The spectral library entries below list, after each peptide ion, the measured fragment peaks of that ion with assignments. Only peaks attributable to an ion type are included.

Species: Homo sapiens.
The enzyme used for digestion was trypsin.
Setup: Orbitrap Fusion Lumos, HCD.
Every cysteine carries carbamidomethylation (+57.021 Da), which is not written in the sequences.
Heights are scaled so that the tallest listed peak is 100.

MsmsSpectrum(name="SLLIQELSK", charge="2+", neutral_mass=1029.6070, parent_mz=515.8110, data=[(830.498,100,"y7"),(717.414,66,"y6"),(173.128,65,"a2"),(201.123,41,"b2"),(604.330,41,"y5"),(314.208,14,"b3"),(587.304,11,"y5-NH3"),(476.272,10,"y4"),(199.180,10,"int LL-CO"),(484.277,7,"int LIQE"),(234.145,6,"y2"),(371.193,6,"int IQE"),(227.175,5,"int LL"),(586.319,5,"y5-H2O"),(347.229,5,"y3"),(415.753,5,"y7++"),(147.113,3,"y1"),(684.391,3,"b6"),(129.102,3,"y1-H2O"),(812.489,2,"y7-H2O"),(258.108,2,"int QE"),(355.234,2,"int LIQ"),(242.150,2,"int IQ"),(458.225,2,"int QELS"),(458.258,2,"y4-H2O")])
Confidence: secure, 99%